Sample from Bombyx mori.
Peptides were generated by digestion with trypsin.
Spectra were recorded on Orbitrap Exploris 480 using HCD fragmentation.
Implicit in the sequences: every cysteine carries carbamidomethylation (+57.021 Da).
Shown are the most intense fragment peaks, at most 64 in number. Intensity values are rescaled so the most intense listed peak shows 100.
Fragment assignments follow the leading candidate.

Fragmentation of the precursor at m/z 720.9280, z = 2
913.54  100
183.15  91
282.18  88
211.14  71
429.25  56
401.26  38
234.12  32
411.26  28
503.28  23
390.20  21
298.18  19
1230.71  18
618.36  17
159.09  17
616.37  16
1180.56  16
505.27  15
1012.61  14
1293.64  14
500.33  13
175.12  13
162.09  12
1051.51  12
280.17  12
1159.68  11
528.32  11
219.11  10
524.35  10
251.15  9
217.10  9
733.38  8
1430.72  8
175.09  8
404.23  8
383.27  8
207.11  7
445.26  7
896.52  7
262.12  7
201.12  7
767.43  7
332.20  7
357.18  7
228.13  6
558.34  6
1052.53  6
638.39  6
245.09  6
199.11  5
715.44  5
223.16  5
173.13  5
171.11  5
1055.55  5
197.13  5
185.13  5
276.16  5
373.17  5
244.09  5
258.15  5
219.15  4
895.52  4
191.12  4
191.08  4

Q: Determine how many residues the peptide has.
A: The peptide has 13 residues.

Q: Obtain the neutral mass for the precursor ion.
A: (m/z − 1.00728) × 2 = 1439.841 Da.

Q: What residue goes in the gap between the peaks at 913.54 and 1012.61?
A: For a gap of 99.07, the match is valine (V), with residue mass 99.07.

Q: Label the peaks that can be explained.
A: [(390.20, "y3"), (503.28, "y4"), (616.37, "y5"), (715.44, "y6"), (913.54, "y8"), (1012.61, "y9"), (1159.68, "y10"), (1230.71, "y11"), (211.14, "b2"), (282.18, "b3"), (429.25, "b4"), (528.32, "b5"), (258.15, "y2-H2O"), (373.17, "y3-NH3"), (895.52, "y8-H2O"), (896.52, "y8-NH3"), (183.15, "a2"), (401.26, "a4"), (500.33, "a5"), (171.11, "internal PT-CO"), (173.13, "internal TV-CO"), (185.13, "internal LA"), (191.12, "internal AF-CO"), (197.13, "internal VP"), (199.11, "internal PT"), (201.12, "internal TV"), (219.11, "internal AF"), (228.13, "internal IN"), (244.09, "internal NE"), (280.17, "internal VPT-H2O"), (298.18, "internal VPT"), (332.20, "internal LAF"), (357.18, "internal INE"), (411.26, "internal PTVI"), (524.35, "internal PTVII"), (638.39, "internal PTVIIN")]

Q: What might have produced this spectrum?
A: PLAFVPTVIINEK
Conf.: firm, 99%
Not ruled out: none